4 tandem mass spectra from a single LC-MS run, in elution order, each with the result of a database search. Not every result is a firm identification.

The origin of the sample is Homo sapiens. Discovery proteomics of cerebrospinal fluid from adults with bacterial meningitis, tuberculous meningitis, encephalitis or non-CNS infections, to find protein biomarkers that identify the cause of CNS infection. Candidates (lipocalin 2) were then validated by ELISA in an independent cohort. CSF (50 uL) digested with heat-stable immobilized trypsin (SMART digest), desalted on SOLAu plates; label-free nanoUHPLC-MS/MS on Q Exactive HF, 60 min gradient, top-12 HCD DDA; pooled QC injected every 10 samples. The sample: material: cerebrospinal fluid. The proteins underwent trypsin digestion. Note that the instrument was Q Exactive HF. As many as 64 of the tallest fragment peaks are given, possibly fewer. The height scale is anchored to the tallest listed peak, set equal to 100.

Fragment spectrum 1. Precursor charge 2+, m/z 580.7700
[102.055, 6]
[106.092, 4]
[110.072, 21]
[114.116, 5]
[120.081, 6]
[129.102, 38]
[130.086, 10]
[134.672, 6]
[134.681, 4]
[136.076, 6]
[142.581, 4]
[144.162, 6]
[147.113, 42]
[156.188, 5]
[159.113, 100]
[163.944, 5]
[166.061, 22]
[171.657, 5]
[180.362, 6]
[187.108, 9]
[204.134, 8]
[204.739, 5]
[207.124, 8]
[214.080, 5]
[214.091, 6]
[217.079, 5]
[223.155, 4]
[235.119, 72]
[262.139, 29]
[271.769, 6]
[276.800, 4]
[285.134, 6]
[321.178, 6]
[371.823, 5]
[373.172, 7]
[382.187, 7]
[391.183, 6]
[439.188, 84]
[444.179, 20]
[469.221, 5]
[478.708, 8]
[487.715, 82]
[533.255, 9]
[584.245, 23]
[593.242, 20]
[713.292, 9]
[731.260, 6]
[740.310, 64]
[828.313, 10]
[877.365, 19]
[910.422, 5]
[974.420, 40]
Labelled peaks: 159.11 -> a2 | 439.19 -> y7(2+) | 487.72 -> y8(2+) | 235.12 -> int(PH) | 740.31 -> y6 | 147.11 -> y1 | 974.42 -> y8 | 129.10 -> y1-H2O | 262.14 -> y2 | 584.25 -> int(PHFSD) | 110.07 -> imm. H | 593.24 -> y5 | 877.37 -> y7 | 130.09 -> y1-NH3 | 187.11 -> b2 | 713.29 -> int(PHFSDE) | 207.12 -> int(PH-CO) | 478.71 -> y8-H2O(2+) | 373.17 -> y3-H2O | 382.19 -> int(PHF) | 391.18 -> y3 | 102.06 -> imm. E | 120.08 -> imm. F | 285.13 -> int(HF) | 469.22 -> int(PHFS)
First choice: SVPHFSDEDK
Assignment confidence: 0.90
Protein match: Neuroendocrine protein 7B2 (SCG5, P05408)

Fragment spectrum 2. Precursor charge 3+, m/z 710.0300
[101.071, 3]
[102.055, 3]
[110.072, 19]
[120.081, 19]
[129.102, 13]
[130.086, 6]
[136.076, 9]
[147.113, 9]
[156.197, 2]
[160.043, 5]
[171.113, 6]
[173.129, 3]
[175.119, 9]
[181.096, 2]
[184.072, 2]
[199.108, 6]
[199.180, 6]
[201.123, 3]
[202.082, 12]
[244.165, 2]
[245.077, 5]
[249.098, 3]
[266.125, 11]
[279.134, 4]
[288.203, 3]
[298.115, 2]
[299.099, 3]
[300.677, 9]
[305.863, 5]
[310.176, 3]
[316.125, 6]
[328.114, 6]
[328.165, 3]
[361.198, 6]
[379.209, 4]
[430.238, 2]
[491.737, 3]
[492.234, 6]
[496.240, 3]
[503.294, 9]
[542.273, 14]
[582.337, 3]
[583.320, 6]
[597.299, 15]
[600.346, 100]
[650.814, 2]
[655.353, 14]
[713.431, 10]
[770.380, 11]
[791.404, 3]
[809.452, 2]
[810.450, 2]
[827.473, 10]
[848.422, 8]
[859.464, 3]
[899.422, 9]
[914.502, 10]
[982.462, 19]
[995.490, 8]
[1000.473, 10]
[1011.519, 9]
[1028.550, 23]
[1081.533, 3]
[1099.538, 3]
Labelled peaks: nothing assigned
First choice: unidentified

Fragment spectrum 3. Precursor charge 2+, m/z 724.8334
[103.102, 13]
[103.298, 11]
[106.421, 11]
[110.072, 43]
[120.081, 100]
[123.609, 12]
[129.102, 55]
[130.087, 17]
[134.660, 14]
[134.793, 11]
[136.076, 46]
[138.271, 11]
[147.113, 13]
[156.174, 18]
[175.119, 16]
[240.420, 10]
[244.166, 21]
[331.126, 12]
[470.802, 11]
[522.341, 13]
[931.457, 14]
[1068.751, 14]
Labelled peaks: nothing assigned
First choice: no reliable match

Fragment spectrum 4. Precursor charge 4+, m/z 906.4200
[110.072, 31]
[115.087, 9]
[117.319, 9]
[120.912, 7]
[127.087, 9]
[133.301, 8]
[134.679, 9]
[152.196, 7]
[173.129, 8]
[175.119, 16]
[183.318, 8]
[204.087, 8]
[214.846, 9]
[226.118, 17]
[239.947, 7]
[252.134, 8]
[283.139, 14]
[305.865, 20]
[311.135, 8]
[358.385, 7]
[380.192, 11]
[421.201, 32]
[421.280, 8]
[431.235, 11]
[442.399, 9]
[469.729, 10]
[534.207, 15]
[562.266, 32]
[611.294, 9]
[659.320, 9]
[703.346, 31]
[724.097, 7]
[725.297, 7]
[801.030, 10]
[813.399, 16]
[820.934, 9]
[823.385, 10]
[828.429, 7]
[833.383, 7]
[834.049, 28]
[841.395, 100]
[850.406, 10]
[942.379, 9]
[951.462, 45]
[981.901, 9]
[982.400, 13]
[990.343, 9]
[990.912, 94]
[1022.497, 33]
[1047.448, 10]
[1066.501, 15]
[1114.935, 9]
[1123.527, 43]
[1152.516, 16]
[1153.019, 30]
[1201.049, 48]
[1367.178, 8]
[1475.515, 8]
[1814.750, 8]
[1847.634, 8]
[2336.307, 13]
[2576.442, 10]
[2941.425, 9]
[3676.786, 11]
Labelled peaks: 841.40 -> b8 | 951.46 -> y9 | 1123.53 -> b11 | 1022.50 -> y10 | 562.27 -> b11(2+) | 421.20 -> b8(2+) | 110.07 -> imm. H | 703.35 -> y7 | 834.05 -> y24(3+) | 226.12 -> int(PQ) | 813.40 -> a8 | 175.12 -> y1 | 1066.50 -> b10 | 534.21 -> b5 | 283.14 -> int(PQG) | 431.24 -> y4 | 380.19 -> int(PQGP) | 469.73 -> b9(2+) | 850.41 -> y8 | 823.39 -> b8-H2O | 820.93 -> b16(2+) | 659.32 -> b13(2+) | 421.28 -> int(PPLL) | 252.13 -> int(GPP) | 833.38 -> y8-NH3
First choice: DHSHGPPLPQGPPPLLPMSCSSCQHATFGTNGAQR
Assignment confidence: 0.90
Protein match: Histidine-rich glycoprotein (HRG, P04196)